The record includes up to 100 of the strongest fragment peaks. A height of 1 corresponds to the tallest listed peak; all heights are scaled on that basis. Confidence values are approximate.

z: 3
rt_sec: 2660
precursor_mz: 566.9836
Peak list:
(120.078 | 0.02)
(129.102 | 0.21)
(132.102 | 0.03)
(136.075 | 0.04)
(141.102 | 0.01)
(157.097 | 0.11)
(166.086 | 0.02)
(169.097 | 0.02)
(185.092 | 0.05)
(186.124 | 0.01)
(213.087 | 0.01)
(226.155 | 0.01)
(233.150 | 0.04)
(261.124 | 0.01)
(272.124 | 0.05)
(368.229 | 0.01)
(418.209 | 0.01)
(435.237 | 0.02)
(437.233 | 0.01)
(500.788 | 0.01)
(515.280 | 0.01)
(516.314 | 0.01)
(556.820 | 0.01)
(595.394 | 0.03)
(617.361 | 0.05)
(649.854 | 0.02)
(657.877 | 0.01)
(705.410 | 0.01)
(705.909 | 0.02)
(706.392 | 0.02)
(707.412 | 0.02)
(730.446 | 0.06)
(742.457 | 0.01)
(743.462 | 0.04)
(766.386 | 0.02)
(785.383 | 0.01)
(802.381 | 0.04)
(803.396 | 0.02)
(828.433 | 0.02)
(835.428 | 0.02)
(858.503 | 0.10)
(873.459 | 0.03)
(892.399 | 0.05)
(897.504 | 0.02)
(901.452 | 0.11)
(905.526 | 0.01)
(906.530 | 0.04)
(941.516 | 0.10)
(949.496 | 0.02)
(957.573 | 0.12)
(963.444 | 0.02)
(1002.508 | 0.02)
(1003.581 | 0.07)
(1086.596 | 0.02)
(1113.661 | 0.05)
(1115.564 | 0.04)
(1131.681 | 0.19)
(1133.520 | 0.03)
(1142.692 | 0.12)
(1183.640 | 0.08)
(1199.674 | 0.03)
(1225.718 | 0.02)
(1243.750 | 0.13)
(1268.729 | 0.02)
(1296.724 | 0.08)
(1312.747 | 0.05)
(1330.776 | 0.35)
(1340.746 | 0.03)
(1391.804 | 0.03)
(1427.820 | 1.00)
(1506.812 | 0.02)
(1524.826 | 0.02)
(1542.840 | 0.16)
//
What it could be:
1) GVDPSTGKVQLTRDII (confidence 0.99)
Elemental formula: C73H127N21O25 | Precursor error: -1.3 ppm | Share of listed intensity explained: 61% | Cleavages seen: 10 of 15 | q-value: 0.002 | Protein match: Synaptotagmin-11 (SYT11, Q9BT88) | Location: 267-282 | Protein's organism: Homo sapiens
Annotation: y13+ (1427.82), y12+ (1330.78), a2+ (129.10), y14+ (1542.84), y8+ (957.57), y10+ (1142.69), b2+ (157.10), y7+ (858.50), b12+ (1183.64), y6+ (730.45), int. PS (185.09), y5+ (617.36), y12-H2O+ (1312.75), b3+ (272.12), y1+ (132.10), y11-H2O+ (1225.72), y14-H2O+ (1524.83), int. DP (213.09), y4+ (516.31), y13-H2O++ (705.41), int. GK (186.12)

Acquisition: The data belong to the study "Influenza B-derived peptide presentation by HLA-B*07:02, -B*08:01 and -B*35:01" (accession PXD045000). The sample originates from Homo sapiens. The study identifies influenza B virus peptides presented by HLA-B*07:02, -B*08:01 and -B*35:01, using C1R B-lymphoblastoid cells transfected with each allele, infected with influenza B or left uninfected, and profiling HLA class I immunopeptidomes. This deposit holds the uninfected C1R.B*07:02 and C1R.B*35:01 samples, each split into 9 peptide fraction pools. No protease step here; the peptides were measured undigested. Source instrument: Q Exactive.